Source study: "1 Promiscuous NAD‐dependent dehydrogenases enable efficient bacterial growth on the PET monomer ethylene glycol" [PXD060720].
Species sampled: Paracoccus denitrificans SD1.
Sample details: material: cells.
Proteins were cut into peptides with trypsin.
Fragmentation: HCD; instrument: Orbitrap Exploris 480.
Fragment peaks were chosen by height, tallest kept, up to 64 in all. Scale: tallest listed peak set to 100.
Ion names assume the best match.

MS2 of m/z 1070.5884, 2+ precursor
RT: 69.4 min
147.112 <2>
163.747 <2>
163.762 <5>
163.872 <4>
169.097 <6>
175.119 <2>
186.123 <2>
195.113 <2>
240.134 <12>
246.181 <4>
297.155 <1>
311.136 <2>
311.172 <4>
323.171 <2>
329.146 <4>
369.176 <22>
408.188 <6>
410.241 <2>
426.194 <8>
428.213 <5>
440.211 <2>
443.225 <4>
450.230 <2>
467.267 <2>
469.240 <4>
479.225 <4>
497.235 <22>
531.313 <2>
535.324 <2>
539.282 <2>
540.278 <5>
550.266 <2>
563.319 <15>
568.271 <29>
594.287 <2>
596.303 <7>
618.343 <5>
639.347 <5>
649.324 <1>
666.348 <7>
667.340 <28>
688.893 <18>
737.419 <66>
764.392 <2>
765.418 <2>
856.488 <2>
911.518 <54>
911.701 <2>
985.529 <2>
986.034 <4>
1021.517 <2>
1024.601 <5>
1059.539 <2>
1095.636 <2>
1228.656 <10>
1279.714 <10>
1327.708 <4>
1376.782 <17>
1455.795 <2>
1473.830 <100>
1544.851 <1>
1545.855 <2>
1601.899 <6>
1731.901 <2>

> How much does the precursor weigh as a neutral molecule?
Computed: 2139.162 Da. Method: (m/z − 1.00728) × 2.

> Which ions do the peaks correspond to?
- 147.112: y1
- 246.181: y2
- 531.313: y5
- 618.343: y6
- 911.518: y9
- 1024.601: y10
- 1095.636: y11
- 1279.714: y13
- 1376.782: y14
- 688.893: y14(2+)
- 1473.830: y15
- 737.419: y15(2+)
- 1601.899: y17
- 985.529: y21(2+)
- 410.241: b5
- 539.282: b6
- 596.303: b7
- 667.340: b8
- 764.392: b9
- 649.324: b8-H2O
- 639.347: a8
- 169.097: internal-PA
- 195.113: internal-PP
- 240.134: internal-PAA
- 323.171: internal-GAPP
- 329.146: internal-AAEG
- 369.176: internal-PAAE
- 497.235: internal-PAAEGA
- 563.319: internal-PPPSAL
- 986.034: y21(2+) 13C

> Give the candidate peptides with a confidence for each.
AVPAAEGAPPPSALPPVSGLDVK (prob. 99%)

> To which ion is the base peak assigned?
m/z 1473.830 is identified as y15, representing the last 15 residues (PPPSALPPVSGLDVK), charge 1+.